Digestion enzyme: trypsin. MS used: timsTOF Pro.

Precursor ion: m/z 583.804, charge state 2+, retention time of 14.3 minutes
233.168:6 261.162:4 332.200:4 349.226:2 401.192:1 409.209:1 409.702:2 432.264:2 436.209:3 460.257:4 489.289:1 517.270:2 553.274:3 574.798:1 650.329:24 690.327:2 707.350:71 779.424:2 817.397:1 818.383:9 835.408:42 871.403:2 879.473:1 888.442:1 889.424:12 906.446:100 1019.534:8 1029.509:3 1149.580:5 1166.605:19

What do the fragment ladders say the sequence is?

Precursor neutral mass is 1165.593 Da (m/z 583.804, charge state 2+).

y series, C-terminal residue first, counted from water plus a proton (19.018):
y ion 553.274: +534.256 = an open gap
y ion 650.329: +97.055 = P
y ion 707.350: +57.021 = G
y ion 835.408: +128.058 = Q
y ion 906.446: +71.038 = A
y ion 1019.534: +113.088 = L/I
What is left from the last y ion to MH+: 147.07 = F

In the b series, reading runs from the N-terminus and begins at a proton (1.007):
b2 261.162: +260.155 = a gap consistent with F + L/I
b3 332.200: +71.038 = A
b4 460.257: +128.057 = Q

Together the steps give FLAQGP{534.256}, with each open stretch written as its mass. Leu and Ile weigh the same, so both are written L.

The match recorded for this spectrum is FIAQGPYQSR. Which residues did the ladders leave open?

534.256: YQSR, 534.255 by calculation
Calculated mass 1165.588 Da; observed 1165.593 Da.

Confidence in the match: confident, 99%
Annotation:
- 906.45: y8
- 707.35: y6
- 835.41: y7
- 650.33: y5
- 1166.61: precursor
- 889.42: y8-NH3
- 818.38: y7-NH3
- 1019.53: y9
- 233.17: a2
- 460.26: b4
- 261.16: b2
- 332.20: b3
- 553.27: y4
- 690.33: y6-NH3
- 432.26: a4
- 574.80: precursor-H2O^2
- 817.40: y7-H2O